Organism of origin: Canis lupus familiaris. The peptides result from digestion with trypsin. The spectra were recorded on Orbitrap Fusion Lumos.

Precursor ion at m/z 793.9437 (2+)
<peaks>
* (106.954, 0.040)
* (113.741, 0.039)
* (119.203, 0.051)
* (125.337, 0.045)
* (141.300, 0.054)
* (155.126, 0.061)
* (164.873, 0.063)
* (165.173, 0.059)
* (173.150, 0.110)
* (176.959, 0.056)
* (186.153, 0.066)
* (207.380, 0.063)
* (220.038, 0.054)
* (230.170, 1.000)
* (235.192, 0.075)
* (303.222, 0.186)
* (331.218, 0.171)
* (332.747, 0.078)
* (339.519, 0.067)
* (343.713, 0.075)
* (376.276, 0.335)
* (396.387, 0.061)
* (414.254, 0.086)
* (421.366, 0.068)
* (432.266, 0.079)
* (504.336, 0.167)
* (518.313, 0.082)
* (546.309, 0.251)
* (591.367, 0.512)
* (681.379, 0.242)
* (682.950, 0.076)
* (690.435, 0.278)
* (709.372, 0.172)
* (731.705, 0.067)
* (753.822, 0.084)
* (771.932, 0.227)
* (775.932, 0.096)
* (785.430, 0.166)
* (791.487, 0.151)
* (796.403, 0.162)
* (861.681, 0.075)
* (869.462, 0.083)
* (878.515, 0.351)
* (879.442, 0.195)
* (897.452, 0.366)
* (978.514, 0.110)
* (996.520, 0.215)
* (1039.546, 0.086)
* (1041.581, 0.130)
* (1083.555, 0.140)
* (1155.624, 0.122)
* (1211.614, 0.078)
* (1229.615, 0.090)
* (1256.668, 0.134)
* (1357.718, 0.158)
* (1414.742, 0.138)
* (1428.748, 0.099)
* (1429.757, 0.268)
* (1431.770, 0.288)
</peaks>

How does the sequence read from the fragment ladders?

Precursor at m/z 793.9437 and 2+, hence neutral mass 1585.873 Da.

y ladder from the C-terminus, baseline water + proton = 19.018:
y1 376.276: +357.258 = K(+229.16)
y2 504.336: +128.060 = Q
y3 591.367: +87.031 = S
y4 690.435: +99.068 = V
y5 791.487: +101.052 = T
y6 878.515: +87.028 = S
y7 1041.581: +163.066 = Y
y8 1155.624: +114.043 = N
y9 1256.668: +101.044 = T
Last y ion to whole peptide (MH+): 330.21 = T with the terminal +229.16

Starting from a proton (1.007), the b series reads from the N-terminus:
b1 331.218: +330.211 = T with the terminal +229.16
b2 432.266: +101.048 = T
b3 546.309: +114.043 = N
b4 709.372: +163.063 = Y
b5 796.403: +87.031 = S
b6 897.452: +101.049 = T
b7 996.520: +99.068 = V
b8 1083.555: +87.035 = S
b9 1211.614: +128.059 = Q
Between the last b ion and the whole peptide (MH+ - H2O): 357.26 = K(+229.16)

Matched peptide: [TMT6plex]-TTNYSTVSQK[TMT6plex]. Calculated mass: 1585.872 Da.

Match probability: 99%
Fragment annotation: tag ion 230.170; a1 303.222; b1 331.218; y1 376.276; b2-H2O 414.254; b2 432.266; y2 504.336; a3 518.313; b3 546.309; y3 591.367; a4 681.379; y4 690.435; b4 709.372; parent-NH3^2 785.430; y5 791.487; b5 796.403; a6 869.462; y6 878.515; b6-H2O 879.442; b6 897.452; b7-H2O 978.514; b7 996.520; y7 1041.581; b8 1083.555; y8 1155.624; b9 1211.614; y9 1256.668